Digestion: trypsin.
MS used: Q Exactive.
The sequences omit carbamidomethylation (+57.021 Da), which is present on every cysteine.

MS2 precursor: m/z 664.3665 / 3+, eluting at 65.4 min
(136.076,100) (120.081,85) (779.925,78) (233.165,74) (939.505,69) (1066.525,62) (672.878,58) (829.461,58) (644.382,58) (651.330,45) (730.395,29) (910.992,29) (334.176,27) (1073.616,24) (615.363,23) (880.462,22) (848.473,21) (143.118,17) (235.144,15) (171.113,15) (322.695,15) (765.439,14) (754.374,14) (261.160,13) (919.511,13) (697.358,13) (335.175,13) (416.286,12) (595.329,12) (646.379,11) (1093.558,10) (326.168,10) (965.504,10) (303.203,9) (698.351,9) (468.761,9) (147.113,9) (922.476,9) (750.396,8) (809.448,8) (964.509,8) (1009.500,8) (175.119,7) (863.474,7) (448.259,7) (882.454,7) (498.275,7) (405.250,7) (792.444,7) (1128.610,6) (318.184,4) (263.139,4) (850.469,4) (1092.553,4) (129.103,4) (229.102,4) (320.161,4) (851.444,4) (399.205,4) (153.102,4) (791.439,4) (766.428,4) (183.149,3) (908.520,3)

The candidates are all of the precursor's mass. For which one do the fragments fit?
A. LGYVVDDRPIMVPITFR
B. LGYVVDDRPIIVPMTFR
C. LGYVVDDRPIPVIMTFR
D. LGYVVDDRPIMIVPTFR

The peptide is LGYVVDDRPIIVPMTFR (B). Number of matched b and y ions: 13 for A, 16 for B, 14 for C and 13 for D.

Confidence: very high, 99%
Ion assignments:
- y1, 175.119
- y5, 651.330
- y5^2, 326.168
- y6, 750.396
- y7, 863.474
- y9, 1073.616
- y10^2, 615.363
- y11^2, 672.878
- y12^2, 730.395
- y13^2, 779.925
- y14^2, 829.461
- y15^2, 910.992
- y16^2, 939.505
- b2, 171.113
- b3, 334.176
- b10, 1128.610
- b2-18, 153.102
- a2, 143.118
- PM internal, 229.102
- YV-28 internal, 235.144
- YV internal, 263.139
- GYV internal, 320.161
- imm F, 120.081
- imm Y, 136.076